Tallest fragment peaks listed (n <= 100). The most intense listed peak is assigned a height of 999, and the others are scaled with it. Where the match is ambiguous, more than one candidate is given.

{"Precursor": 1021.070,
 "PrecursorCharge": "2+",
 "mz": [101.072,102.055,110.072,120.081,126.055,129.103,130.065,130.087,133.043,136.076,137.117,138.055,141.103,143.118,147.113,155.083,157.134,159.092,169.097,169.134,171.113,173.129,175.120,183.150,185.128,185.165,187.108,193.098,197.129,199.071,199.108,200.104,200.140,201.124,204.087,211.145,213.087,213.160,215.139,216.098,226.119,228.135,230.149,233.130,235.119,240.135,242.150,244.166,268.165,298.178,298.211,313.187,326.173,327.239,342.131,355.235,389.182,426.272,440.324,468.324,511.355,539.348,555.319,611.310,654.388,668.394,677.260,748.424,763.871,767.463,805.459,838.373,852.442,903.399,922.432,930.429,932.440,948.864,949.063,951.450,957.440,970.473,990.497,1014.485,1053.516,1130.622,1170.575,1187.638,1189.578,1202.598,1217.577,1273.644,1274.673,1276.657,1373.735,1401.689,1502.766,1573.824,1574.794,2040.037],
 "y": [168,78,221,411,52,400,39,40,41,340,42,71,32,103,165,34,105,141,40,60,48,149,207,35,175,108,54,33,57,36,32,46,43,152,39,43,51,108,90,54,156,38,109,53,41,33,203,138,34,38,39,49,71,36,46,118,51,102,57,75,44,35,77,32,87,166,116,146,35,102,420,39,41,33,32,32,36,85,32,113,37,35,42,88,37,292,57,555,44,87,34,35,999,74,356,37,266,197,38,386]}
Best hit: ALLGLAEVSGPEVGPGPGAALR[+10.0083]
Match probability: 0.98
Mods: a heavy SILAC label on R22
Molecular formula: C84[13C]6H151N21[15N]4O28
Intensity explained: 43%
Backbone bonds with an ion: 11 of 21
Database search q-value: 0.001
Source protein: Protein HGH1 homolog (HGH1, A0A8V0Y6C7)
Protein positions: 52-73
Species: Gallus gallus
Interpreted peaks: E immonium at 102.055; a2 at 157.134; b2 at 185.128; int GAA at 200.104; int PGA at 226.119; int GLA at 242.150; b3 at 298.211; int GAAL at 313.187; int PEV at 326.173; a4 at 327.239; b4 at 355.235; a5 at 440.324; b5 at 468.324; a6 at 511.355; b6 at 539.348; b7 at 668.394; y8 at 748.424; b8 at 767.463; y9 at 805.459; y12 at 1130.622; y13 at 1187.638; y14 at 1274.673; y15 at 1373.735; y16 at 1502.766; y17 at 1573.824

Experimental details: Organism: Gallus gallus. Sample conditions: material: mitotic chromosome scaffold; silac mix: SMC2 on versus SMC2 off. Proteolytic enzyme: trypsin. Mass spectrometer: LTQ Orbitrap Velos.